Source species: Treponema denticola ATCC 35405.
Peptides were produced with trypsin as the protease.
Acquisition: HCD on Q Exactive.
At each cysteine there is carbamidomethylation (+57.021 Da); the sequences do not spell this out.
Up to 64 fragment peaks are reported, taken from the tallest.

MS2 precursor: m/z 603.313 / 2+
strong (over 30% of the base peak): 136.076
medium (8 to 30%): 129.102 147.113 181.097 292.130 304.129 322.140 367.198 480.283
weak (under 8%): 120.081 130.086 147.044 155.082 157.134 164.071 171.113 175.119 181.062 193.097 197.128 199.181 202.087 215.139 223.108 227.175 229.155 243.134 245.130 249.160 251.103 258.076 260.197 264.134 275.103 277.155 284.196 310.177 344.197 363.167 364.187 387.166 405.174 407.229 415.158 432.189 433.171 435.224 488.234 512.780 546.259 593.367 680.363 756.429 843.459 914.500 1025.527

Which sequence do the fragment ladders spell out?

The precursor is at m/z 603.313, its charge is 2+, and its neutral mass is 1204.611 Da.

y series read C-terminus first; origin at water plus a proton (19.018):
y1 147.113: +128.095 = K
y2 310.177: +163.064 = Y
y3 367.198: +57.021 = G
y4 480.283: +113.085 = L/I
y5 593.367: +113.084 = L/I
y6 756.429: +163.062 = Y
y7 843.459: +87.030 = S
y8 914.500: +71.041 = A
Gap from the last y ion to MH+: 291.12 = a gap that may be Q + Y (this step gives no order)

The b ions, taken from the N-terminus, build up from a proton (1.007):
b2 292.130: +291.123 = a gap that may be Q + Y (this step gives no order)
b3 363.167: +71.037 = A

These singly charged ions give only part of the sequence: [291.123 Da]ASYLLGYK. I and L are not distinguished.

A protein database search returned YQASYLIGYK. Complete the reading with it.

YQ weighs 291.122, for the gap of 291.123.
Calculated mass 1204.613 Da; observed 1204.611 Da.

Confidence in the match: 0.99
Assignments: 129.10 = y1-H2O; 130.09 = y1-NH3; 136.08 = imm Y; 147.11 = y1; 171.11 = internal IG; 199.18 = internal LI-CO; 223.11 = internal SY-CO; 227.18 = internal LI; 249.16 = internal YL-CO; 251.10 = internal SY; 264.13 = a2; 275.10 = b2-NH3; 277.16 = internal YL; 284.20 = internal LIG; 292.13 = b2; 304.13 = internal ASY-H2O; 310.18 = y2; 322.14 = internal ASY; 363.17 = b3; 364.19 = internal SYL; 367.20 = y3; 432.19 = b4-H2O; 433.17 = b4-NH3; 435.22 = internal ASYL; 480.28 = y4; 512.78 = y9-H2O²⁺; 593.37 = y5; 756.43 = y6; 843.46 = y7; 914.50 = y8; 1025.53 = y9-NH3